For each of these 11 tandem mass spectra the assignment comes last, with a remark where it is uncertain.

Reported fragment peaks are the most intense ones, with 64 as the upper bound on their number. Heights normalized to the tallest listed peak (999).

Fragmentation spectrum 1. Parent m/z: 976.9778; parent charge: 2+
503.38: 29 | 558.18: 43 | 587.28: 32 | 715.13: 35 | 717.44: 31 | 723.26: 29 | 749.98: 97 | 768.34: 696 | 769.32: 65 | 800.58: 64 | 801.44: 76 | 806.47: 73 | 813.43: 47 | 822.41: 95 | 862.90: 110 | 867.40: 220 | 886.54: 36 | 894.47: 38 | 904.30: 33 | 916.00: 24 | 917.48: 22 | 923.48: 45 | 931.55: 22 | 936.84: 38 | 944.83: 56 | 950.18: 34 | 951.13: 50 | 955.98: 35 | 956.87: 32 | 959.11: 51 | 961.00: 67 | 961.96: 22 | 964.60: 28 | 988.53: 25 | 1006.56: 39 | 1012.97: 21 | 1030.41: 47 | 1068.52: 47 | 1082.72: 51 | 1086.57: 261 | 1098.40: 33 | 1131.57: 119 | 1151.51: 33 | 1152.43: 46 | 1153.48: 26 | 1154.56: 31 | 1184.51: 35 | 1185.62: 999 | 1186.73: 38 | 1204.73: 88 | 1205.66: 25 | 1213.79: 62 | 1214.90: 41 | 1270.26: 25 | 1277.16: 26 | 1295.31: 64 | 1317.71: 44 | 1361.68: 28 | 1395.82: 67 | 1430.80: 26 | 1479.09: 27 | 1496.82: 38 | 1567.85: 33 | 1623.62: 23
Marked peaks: 558.18: y5 | 768.34: y7 +PL | 867.40: y8 +V | 1030.41: y9 +Y | 1131.57: y10 +T | 723.26: b5 | 822.41: b6 +V | 923.48: b7 +T | 1086.57: b8 +Y | 1185.62: b9 +V | 1395.82: b11 +PL | 1496.82: b12 +T | 1567.85: b13 +A | 1068.52: b8-H2O | 769.32: y7 iso1 | 1186.73: b9 iso1
Top candidate: (+229.16)-DGSYAVTYVPLTAGM(+15.99)Y
P(correct): 0.99
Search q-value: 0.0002
Organism: Rattus norvegicus

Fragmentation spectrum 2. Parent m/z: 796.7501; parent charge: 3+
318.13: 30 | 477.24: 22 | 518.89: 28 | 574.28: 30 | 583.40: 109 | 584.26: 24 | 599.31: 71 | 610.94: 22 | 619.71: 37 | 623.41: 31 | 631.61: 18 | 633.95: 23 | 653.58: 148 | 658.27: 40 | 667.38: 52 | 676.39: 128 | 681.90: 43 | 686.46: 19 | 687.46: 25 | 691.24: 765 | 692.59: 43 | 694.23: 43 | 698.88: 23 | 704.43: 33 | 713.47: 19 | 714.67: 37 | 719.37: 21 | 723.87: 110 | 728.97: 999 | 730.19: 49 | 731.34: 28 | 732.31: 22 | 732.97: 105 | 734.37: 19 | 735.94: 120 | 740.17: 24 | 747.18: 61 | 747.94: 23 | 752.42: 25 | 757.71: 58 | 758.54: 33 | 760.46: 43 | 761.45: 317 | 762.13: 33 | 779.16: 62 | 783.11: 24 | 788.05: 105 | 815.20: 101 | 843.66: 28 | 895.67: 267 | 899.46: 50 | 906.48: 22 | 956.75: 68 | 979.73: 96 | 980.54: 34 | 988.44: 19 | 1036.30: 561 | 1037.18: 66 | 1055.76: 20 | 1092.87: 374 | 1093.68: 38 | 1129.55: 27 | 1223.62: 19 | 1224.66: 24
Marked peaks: 318.13: y2 +IW | 599.31: y5 +PAL | 1223.62: y10 | 583.40: b8++ | 895.67: b13++ | 979.73: b15++ +PA | 1036.30: b16++ +L | 1092.87: b17++ +I | 735.94: b11-H2O++
Top candidate: (+229.16)-LTEHQVVEPPEDWPALIW
P(correct): 0.40

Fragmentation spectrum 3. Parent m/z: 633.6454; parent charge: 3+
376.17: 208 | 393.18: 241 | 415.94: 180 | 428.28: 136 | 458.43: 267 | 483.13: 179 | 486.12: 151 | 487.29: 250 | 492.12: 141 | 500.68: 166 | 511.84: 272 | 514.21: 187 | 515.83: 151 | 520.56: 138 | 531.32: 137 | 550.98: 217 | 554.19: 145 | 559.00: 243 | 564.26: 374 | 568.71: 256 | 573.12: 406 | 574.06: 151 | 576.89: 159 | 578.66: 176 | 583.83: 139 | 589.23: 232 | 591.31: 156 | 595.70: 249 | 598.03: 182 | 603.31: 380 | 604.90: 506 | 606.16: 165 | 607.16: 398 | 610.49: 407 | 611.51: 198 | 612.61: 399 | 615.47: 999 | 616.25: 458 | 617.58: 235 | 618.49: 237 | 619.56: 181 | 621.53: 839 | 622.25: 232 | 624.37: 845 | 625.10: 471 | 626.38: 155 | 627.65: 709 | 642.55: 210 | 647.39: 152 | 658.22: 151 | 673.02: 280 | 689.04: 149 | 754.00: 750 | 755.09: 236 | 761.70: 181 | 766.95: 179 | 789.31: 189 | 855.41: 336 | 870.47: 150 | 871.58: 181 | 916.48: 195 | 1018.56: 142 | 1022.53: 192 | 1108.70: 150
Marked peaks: 393.18: y3 +AM(+15.99)R | 607.16: y5 +DV | 855.41: y7 +TF | 428.28: y7++ | 520.56: y10++ +GGA | 559.00: b3 +(+229.16)-SIE | 673.02: b4 +N | 916.48: b6 +WG | 487.29: b7++ +G | 573.12: b9++ +AT | 789.31: b13++ | 564.26: b9-H2O++ | 492.12: y4 or y9++ | 754.00: y6 or b12++ | 627.65: precursor-H2O+++
Top candidate: (+229.16)-SIENWGGATFDVAM(+15.99)R
P(correct): 0.99
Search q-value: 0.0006
Organism: Rattus norvegicus

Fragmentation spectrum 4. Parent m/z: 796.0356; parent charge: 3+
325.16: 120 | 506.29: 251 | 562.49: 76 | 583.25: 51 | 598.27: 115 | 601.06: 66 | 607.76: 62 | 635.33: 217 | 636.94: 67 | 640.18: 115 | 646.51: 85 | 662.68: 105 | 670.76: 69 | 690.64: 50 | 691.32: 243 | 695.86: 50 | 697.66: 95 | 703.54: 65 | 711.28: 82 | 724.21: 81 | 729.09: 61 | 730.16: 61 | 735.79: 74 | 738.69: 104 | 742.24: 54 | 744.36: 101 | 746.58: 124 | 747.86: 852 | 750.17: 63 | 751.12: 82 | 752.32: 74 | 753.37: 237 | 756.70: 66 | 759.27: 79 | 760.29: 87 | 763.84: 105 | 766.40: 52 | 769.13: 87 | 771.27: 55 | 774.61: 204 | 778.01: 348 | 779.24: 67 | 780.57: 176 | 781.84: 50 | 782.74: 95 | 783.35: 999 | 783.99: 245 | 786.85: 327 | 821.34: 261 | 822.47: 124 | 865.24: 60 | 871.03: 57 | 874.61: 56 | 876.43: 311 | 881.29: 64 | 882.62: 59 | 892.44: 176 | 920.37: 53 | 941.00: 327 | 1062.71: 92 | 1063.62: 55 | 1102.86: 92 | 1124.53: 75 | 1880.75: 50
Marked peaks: 506.29: y4 | 635.33: y5 +E | 821.34: y6 +W | 892.44: y7 +A | 1062.71: y9 +GI | 778.01: y13++ | 703.54: b4 | 1124.53: b7 +EYE | 598.27: b8++ +A | 662.68: b9++ +E | 691.32: b10++ +G | 747.86: b11++ +I | 783.35: b12++ +A | 876.43: b13++ +W | 1880.75: b14 +E | 941.00: b14++ | 1102.86: b17++ +PVQ | 774.61: b12-H2O++ | 822.47: y6 iso1 | 1063.62: y9 iso1
Top candidate: (+229.16)-SEQEEYEAEGIAWEPVQY
P(correct): 0.90
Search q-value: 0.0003
Organism: Rattus norvegicus

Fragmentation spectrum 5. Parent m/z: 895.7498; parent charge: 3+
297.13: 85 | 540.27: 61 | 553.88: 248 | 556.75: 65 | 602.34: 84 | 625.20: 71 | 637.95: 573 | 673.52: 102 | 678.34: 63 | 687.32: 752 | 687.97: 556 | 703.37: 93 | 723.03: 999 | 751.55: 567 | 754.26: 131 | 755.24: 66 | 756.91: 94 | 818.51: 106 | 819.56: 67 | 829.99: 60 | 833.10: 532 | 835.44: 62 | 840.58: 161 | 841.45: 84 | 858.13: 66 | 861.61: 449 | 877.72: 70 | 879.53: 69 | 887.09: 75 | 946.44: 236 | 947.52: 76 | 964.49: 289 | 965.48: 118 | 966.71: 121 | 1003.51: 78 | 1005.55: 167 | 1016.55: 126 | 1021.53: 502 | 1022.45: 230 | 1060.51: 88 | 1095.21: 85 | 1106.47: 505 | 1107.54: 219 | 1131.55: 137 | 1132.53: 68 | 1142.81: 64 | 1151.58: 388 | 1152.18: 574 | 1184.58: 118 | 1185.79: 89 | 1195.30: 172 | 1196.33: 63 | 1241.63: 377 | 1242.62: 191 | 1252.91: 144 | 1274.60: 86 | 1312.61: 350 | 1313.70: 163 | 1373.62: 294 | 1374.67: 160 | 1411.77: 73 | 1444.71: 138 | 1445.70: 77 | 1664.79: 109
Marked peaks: 297.13: y2 +DY | 625.20: y5 +QLS | 754.26: y6 +E | 964.49: y8 +PI | 1021.53: y9 +G | 1184.58: y10 +Y | 1241.63: y11 +G | 1312.61: y12 +A | 1411.77: y13 +V | 540.27: b2 +(+229.16)-YF | 703.37: b3 +Y | 818.51: b4 +D | 946.44: b5 +Q | 1106.47: b6 +C(+57.02) | 553.88: b6++ | 602.34: b7++ +P | 1274.60: b8 +A | 637.95: b8++ | 1373.62: b9 +V | 687.32: b9++ | 1444.71: b10 +A | 723.03: b10++ | 751.55: b11++ +G | 1664.79: b12 +Y | 833.10: b12++ | 861.61: b13++ +G | 966.71: b15++ +PI | 1095.21: b17++ +EQ | 1151.58: b18++ +L | 1195.30: b19++ +S | 1252.91: b20++ +D | 1003.51: y9-H2O | 755.24: y6 iso1 | 819.56: b4 iso1 | 965.48: y8 iso1 | 1022.45: y9 iso1 | 1107.54: b6 iso1 | 1242.62: y11 iso1 | 1313.70: y12 iso1 | 1374.67: b9 iso1 | 1445.70: b10 iso1
Top candidate: (+229.16)-YFYDQC(+57.02)PAVAGYGPIEQLSDY
P(correct): 0.99
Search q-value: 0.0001
Organism: Rattus norvegicus

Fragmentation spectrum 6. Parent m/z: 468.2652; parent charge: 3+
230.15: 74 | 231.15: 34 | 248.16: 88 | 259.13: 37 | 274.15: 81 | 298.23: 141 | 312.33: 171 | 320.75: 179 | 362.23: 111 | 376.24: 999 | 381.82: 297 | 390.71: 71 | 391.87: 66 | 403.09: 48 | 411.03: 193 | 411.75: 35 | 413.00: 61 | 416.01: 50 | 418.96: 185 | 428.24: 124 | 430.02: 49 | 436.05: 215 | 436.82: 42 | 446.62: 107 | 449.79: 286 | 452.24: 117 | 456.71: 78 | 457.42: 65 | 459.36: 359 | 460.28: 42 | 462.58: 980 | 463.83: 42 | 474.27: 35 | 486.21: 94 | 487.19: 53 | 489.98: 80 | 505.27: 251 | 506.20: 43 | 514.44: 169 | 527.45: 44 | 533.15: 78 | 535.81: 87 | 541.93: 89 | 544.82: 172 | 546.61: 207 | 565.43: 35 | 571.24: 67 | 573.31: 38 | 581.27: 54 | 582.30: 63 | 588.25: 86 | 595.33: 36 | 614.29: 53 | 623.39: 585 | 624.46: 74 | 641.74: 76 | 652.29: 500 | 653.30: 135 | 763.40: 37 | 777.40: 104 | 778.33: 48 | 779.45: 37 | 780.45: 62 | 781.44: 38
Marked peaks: 376.24: y1 +K(+229.16) | 505.27: y2 +E | 652.29: y3 +F | 780.45: y4 +Q | 390.71: y4++ | 459.36: y5++ +H | 486.21: b2 +(+229.16)-QQ | 623.39: b3 +H | 312.33: b3++ | 449.79: b5++ +QF | 381.82: y4-H2O++ | 595.33: a3 | 514.44: b6++ or y6-H2O++ | 462.58: precursor-H2O+++ | 506.20: y2 iso1 | 624.46: b3 iso1 | 653.30: y3 iso1 | 781.44: y4 iso1
Top candidate: (+229.16)-QQHQFEK(+229.16)
P(correct): 0.95
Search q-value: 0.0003
Organism: Rattus norvegicus

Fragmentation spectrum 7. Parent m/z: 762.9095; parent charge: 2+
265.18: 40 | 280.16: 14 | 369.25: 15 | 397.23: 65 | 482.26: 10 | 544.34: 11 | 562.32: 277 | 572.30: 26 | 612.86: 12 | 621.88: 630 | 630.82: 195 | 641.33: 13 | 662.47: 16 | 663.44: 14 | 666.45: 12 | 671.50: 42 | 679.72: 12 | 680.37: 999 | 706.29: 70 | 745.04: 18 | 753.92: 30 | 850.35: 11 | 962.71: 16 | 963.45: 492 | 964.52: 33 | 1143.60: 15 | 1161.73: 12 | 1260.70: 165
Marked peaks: 265.18: y2 +VF | 562.32: y5 +PTV | 963.45: b6 | 1260.70: b9 +PTV | 544.34: y5-H2O | 1143.60: b8-H2O | 753.92: precursor-H2O++ | 964.52: b6 iso1
Top candidate: (+229.16)-LDYDNIPTVVF
P(correct): 0.90
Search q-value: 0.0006
Organism: Rattus norvegicus

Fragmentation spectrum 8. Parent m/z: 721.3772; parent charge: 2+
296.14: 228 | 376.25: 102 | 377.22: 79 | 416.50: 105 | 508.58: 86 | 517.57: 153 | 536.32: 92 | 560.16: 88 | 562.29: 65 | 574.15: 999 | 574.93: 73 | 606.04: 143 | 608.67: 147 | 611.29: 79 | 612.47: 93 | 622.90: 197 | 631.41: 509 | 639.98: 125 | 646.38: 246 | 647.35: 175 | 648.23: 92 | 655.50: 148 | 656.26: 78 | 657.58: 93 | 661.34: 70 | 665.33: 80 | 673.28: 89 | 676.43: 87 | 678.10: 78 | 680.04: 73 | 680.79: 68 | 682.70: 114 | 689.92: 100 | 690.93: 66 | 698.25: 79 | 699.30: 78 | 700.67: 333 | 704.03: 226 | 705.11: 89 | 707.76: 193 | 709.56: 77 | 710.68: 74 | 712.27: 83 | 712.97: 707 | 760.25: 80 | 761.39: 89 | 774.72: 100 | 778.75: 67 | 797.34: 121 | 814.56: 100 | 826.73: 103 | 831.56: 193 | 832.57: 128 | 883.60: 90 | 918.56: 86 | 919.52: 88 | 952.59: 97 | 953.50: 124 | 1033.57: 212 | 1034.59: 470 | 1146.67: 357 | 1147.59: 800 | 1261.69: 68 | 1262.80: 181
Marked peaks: 296.14: y2 +NY | 611.29: y5 +SDI | 377.22: b1 +(+229.16)-F | 646.38: b4 +VGI | 831.56: b6 +NA | 918.56: b7 +S | 1033.57: b8 +D | 1146.67: b9 +I | 665.33: y6-NH3 | 814.56: b6-NH3 | 712.27: precursor-H2O++ | 832.57: b6 iso1
Top candidate: (+229.16)-FVGINASDINY
P(correct): 0.99
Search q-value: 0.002
Organism: Rattus norvegicus

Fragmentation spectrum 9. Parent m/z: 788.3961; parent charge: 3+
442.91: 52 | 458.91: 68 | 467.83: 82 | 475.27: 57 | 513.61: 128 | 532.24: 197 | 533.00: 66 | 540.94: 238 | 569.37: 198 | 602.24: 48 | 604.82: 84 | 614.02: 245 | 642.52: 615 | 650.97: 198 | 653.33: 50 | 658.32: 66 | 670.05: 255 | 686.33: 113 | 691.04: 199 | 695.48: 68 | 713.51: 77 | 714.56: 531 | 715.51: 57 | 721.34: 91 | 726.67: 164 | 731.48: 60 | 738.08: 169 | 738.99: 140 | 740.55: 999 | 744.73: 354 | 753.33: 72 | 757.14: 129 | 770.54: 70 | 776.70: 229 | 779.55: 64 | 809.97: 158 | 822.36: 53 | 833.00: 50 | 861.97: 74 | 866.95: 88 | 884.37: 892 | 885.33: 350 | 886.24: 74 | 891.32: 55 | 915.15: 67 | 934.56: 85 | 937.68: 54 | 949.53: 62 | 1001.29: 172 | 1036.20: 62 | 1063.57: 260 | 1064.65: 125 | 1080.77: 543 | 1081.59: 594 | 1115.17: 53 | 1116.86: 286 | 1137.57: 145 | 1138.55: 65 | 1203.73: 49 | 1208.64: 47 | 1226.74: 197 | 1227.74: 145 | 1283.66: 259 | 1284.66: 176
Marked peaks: 658.32: y6 | 884.37: y8 +PE | 540.94: y10++ +PV | 1137.57: y11 +G | 569.37: y11++ | 650.97: y12++ +Y | 822.36: y15++ +TLE | 934.56: b6 | 467.83: b6++ | 1063.57: b7 +E | 1226.74: b8 +Y | 1283.66: b9 +G | 642.52: b9++ | 691.04: b10++ +P | 740.55: b11++ +V | 1001.29: b16++ | 1080.77: b17++ +C(+57.02) | 1116.86: b18++ +A | 1208.64: b8-H2O | 731.48: b11-H2O++ | 532.24: b7++ or y10-H2O++ | 885.33: y8 iso1 | 1064.65: b7 iso1 | 1138.55: y11 iso1 | 1227.74: b8 iso1 | 1284.66: b9 iso1
Top candidate: (+229.16)-EIFTTLEYGPVPESHAC(+57.02)AL
P(correct): 0.99
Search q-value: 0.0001
Organism: Rattus norvegicus

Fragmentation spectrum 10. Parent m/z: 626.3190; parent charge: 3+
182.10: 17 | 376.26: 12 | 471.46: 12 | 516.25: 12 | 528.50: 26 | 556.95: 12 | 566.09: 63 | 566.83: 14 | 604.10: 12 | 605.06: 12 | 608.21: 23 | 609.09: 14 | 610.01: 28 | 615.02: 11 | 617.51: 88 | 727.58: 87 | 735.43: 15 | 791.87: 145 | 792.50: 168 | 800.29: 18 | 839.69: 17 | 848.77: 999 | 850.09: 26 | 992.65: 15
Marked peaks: 610.01: y11++ | 566.09: b9++ | 727.58: b12++ +HGE | 791.87: b13++ +E | 848.77: b14++ +I
Top candidate: (+229.16)-NLDSTTVAVHGEEIY
P(correct): 0.85
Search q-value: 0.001
Organism: Rattus norvegicus

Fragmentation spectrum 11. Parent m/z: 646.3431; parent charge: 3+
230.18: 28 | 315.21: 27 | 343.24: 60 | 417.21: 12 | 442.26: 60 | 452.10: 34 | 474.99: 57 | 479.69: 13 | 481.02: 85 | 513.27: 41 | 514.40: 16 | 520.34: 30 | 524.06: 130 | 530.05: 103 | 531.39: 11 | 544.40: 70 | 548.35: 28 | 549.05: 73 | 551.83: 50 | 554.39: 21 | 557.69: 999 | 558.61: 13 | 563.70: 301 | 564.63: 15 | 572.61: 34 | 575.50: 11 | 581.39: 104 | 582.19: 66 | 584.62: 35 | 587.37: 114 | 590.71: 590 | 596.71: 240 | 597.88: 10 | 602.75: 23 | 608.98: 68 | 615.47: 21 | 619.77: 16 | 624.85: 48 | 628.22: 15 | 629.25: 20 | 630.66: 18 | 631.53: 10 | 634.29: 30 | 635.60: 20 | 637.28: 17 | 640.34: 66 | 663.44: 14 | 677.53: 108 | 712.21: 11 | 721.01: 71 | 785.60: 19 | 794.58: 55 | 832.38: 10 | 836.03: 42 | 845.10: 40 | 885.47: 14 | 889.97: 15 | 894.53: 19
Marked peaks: 544.40: b6++ | 608.98: b7++ +E | 677.53: b8++ +H | 721.01: b9++ +S | 794.58: b10++ +F | 530.05: b10+++ | 845.10: b11++ +T | 563.70: b11+++ | 596.71: b12+++ +V | 524.06: b10-H2O+++ | 481.02: b9+++ or y8-H2O++
Top candidate: (+229.16)-QSGVK(+229.16)EEHSFTVM
P(correct): 0.75

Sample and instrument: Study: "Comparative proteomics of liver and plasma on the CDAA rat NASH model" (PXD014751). The biological material was derived from Rattus norvegicus. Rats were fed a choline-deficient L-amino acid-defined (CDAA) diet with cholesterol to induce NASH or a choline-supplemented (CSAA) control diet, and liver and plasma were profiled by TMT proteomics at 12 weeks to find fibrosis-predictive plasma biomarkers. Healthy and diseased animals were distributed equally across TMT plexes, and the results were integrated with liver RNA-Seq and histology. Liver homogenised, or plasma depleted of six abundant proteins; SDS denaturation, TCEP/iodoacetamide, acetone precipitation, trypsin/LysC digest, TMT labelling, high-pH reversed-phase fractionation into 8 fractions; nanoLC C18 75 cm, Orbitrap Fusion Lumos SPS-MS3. Digestion protease: trypsin. Spectra were acquired by CID fragmentation; the instrument was Orbitrap Fusion Lumos. Low-resolution MS/MS; allow 0.5 m/z on fragment masses.